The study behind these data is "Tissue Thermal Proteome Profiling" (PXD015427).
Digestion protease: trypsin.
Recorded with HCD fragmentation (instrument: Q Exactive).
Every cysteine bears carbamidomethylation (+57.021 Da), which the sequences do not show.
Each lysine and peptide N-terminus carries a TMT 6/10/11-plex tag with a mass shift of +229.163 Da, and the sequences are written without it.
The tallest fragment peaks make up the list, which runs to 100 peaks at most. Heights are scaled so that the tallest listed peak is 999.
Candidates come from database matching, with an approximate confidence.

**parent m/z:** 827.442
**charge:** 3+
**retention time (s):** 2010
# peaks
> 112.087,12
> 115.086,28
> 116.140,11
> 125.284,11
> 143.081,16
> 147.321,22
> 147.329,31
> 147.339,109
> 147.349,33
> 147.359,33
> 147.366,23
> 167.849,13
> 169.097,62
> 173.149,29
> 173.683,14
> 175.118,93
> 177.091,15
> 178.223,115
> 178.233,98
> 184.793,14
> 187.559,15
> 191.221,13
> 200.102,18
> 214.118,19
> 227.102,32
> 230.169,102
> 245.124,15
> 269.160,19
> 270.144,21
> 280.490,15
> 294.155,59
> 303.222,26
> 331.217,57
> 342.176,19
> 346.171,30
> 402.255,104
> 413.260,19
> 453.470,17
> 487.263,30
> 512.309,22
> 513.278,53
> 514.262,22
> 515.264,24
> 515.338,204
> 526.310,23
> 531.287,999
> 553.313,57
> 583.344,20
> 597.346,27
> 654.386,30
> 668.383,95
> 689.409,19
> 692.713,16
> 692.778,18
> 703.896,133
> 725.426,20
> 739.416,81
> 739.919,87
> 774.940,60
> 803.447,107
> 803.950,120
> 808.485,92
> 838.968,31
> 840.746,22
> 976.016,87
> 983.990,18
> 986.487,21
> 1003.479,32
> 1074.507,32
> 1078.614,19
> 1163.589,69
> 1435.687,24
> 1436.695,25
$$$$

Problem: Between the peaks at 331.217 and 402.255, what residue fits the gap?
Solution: The residue mass of alanine (A) is 71.037, which matches the gap of 71.038.

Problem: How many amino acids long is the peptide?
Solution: 25 residues.

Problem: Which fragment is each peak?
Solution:
175.118 → y1 +R
531.287 → y5
1003.479 → y11
1074.507 → y12 +A
331.217 → b1 +T
402.255 → b2 +A
515.338 → b3 +L
413.260 → b6^2+ +PGR
526.310 → b8^2+ +PE
597.346 → b10^2+ +AA
668.383 → b12^2+ +AA
703.896 → b13^2+ +A
739.416 → b14^2+ +A
774.940 → b15^2+ +A
803.447 → b16^2+ +G
838.968 → b17^2+ +A
245.124 → y2-NH3
346.171 → y3-NH3
513.278 → y5-H2O
514.262 → y5-NH3
808.485 → b6-NH3
553.313 → b9-NH3^2+
303.222 → a1
115.086 → internal AA-CO
143.081 → internal AA
169.097 → internal PA
200.102 → internal AAG
214.118 → internal AAA
227.102 → internal PE
270.144 → internal PAT
112.087 → immonium R-NH3
230.169 → intact tag
739.919 → b14^2+ 13C
803.950 → b16^2+ 13C

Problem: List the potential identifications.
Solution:
- TALPGRPEAAAAAAAGAASDPATSR (0.99)

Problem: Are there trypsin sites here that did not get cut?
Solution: Missed cleavages: none.

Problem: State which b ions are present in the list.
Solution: b1, b2, b3, b6, b8, b10, b12, b13, b14, b15, b16 and b17.

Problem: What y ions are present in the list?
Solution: y1, y5, y11 and y12.

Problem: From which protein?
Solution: N-alpha-acetyltransferase 30 (Naa30, D3ZWS6), residues 154 to 178.